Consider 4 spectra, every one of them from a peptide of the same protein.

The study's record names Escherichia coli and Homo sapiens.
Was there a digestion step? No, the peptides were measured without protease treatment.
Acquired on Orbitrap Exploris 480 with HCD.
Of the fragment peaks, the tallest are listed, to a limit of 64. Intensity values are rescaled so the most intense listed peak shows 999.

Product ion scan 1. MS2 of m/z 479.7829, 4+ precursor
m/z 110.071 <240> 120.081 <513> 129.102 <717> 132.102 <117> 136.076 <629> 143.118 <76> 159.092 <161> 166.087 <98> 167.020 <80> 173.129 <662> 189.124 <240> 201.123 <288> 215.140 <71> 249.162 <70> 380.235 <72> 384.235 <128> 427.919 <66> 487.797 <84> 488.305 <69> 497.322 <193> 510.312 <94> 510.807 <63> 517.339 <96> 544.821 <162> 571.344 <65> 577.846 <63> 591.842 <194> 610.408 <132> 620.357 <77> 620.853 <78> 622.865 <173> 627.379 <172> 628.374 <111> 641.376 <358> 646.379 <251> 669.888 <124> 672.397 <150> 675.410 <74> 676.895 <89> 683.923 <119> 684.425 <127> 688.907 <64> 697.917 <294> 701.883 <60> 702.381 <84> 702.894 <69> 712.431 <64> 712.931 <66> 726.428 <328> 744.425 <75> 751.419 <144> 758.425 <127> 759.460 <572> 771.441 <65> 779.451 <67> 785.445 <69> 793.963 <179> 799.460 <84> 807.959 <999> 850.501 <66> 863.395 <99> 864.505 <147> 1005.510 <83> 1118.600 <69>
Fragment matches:
189.124	y2
384.235	b3
497.322	b4
249.162	b4^2+
610.408	b5
510.312	b9^2+
591.842	b10^2+
641.376	b11^2+
427.919	b11^3+
697.917	b12^2+
779.451	b13^2+
807.959	b14^2+
864.505	b15^2+
701.883	y13-17^2+
758.425	y14-17^2+
688.907	b12-18^2+
110.071	immonium H
136.076	immonium Y
702.381	y13-17^2+ iso1
ID: RNIILGKSHYVLYGLVA (high)

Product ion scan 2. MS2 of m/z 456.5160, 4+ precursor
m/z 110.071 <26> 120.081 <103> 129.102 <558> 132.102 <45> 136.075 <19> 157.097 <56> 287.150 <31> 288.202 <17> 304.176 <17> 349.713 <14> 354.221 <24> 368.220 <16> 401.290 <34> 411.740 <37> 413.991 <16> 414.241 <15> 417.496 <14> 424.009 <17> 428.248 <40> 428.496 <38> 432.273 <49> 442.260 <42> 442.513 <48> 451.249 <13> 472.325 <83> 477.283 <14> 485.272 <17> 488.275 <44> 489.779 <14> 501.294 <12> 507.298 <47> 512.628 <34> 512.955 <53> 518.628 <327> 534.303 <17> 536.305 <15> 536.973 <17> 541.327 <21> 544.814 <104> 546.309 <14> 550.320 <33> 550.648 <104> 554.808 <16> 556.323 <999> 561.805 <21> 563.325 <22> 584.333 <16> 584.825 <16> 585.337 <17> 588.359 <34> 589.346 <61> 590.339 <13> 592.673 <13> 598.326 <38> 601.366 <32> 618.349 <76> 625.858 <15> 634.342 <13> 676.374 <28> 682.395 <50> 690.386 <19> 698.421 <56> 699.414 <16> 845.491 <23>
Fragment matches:
132.102	y1
288.202	y2
401.290	y3
472.325	y4
601.366	y5
698.421	y6
349.713	y6^2+
845.491	y7
501.294	y8^2+
544.814	y9^2+
618.349	y10^2+
682.395	y11^2+
507.298	y12^3+
556.323	y13^3+
417.496	y13^4+
589.346	y14^3+
157.097	b2
588.359	b5
368.220	b6^2+
411.740	b7^2+
489.779	b8^2+
563.325	b9^2+
676.374	b11^2+
451.249	b11^3+
512.628	b13^3+
584.333	y5-17
414.241	y7-18^2+
536.305	y9-17^2+
442.260	b4-18
554.808	b9-17^2+
129.102	a2
304.176	int FR
432.273	int FRK
120.081	immonium F
ID: GVFRKFSRFPEALRL (high)

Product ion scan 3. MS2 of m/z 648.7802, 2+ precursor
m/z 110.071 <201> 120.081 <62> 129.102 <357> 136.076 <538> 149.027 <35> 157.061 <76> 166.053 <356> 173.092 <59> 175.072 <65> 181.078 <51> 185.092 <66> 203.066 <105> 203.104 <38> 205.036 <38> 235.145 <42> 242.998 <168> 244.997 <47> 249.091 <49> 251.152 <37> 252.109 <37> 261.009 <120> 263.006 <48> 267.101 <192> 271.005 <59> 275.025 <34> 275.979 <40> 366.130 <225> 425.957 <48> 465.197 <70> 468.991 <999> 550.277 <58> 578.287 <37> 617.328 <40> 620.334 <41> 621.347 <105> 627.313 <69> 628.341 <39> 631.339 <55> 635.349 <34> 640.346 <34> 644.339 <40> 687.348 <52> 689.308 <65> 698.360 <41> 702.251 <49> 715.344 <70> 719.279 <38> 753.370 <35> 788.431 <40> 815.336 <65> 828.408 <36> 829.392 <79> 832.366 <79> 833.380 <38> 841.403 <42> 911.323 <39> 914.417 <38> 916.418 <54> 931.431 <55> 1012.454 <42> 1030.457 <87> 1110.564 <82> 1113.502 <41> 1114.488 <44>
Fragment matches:
166.053	y1
267.101	y2
719.279	y6
832.366	y7
931.431	y8
203.066	b2
366.130	b3
465.197	b4
578.287	b5
715.344	b6
829.392	b7
916.418	b8
1030.457	b9
203.104	y2-64
249.091	y2-18
702.251	y6-17
815.336	y7-17
914.417	y8-17
1012.454	b9-18
1113.502	b10-18
1114.488	b10-17
175.072	a2
687.348	a6
251.152	int LH
252.109	int HN
110.071	immonium H
136.076	immonium Y
ID: SDYVLHNSNTM(ox) (high)

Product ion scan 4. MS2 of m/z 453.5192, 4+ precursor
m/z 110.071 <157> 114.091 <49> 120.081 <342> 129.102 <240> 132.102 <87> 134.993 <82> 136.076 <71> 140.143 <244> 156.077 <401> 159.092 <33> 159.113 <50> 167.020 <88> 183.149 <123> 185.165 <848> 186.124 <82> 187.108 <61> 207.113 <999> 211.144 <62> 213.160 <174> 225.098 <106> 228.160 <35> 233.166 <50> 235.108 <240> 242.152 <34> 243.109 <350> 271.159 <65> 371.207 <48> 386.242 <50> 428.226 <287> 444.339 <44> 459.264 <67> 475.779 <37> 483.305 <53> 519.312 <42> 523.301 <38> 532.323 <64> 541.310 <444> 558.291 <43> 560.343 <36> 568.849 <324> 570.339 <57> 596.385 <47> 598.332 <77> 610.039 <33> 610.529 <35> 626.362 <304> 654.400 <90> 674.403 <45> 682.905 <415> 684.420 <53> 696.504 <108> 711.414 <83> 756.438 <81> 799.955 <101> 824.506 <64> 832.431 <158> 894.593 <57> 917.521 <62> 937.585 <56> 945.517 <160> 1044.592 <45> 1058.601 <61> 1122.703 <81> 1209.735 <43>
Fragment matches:
156.077	y1
243.109	y2
371.207	y3
428.226	y4
541.310	y5
271.159	y5^2+
654.400	y6
519.312	y9^2+
568.849	y10^2+
626.362	y11^2+
682.905	y12^2+
756.438	y13^2+
799.955	y14^2+
213.160	b2
560.343	b5
1044.592	b9
225.098	y2-18
523.301	y5-18
570.339	b10-18^2+
185.165	a2
159.113	int VS-28
186.124	int GK
187.108	int VS
207.113	int SF-28
235.108	int SF
386.242	int LGKS
483.305	int VRNI
110.071	immonium H
120.081	immonium F
ID: LVSFLDVRNIILGKSH (high)

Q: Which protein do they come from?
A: 26S proteasome non-ATPase regulatory subunit 2 (PSMD2, Q13200, Homo sapiens).

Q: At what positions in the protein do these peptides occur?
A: GVFRKFSRFPEALRL (254-268), SDYVLHNSNTM (467-477), LVSFLDVRNIILGKSH (800-815), RNIILGKSHYVLYGLVA (807-823).

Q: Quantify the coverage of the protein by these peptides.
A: 50 of its 908 residues (6%).